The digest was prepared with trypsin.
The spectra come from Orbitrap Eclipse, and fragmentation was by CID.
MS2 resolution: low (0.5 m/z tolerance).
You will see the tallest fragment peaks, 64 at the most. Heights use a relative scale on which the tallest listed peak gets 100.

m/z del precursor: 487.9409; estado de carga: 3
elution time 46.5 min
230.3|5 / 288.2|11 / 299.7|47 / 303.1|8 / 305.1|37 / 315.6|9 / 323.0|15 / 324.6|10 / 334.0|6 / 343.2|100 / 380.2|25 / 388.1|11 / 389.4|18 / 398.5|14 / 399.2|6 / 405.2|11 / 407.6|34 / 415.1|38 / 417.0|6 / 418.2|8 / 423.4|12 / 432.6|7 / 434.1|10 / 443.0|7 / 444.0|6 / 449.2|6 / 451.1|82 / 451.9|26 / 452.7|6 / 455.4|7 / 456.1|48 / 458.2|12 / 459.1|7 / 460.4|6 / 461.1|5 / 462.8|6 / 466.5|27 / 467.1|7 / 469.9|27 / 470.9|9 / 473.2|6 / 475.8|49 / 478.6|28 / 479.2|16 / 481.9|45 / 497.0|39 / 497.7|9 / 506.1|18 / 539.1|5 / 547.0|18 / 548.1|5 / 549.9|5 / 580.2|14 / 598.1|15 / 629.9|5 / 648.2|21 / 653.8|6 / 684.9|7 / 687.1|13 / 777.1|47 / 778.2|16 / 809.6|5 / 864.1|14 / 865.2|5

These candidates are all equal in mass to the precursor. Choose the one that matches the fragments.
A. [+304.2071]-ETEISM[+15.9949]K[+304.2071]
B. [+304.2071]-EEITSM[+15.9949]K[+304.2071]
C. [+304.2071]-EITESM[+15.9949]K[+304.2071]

C, peptide [+304.2071]-EITESM[+15.9949]K[+304.2071].

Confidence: 99%
Peak labels: 451.1 -> y1; 598.1 -> y2; 299.7 -> y2^2; 343.2 -> y3^2; 407.6 -> y4^2; 458.2 -> y5^2; 547.0 -> b2; 648.2 -> b3; 777.1 -> b4; 864.1 -> b5; 432.6 -> b5^2; 580.2 -> y2-H2O; 398.5 -> y4-H2O^2; 380.2 -> b4-H2O^2; 497.0 -> b6-H2O^2; 434.1 -> b1 or y1-NH3; 481.9 -> prec-H2O^3; 451.9 -> y1+i; 548.1 -> b2+i; 778.2 -> b4+i; 865.2 -> b5+i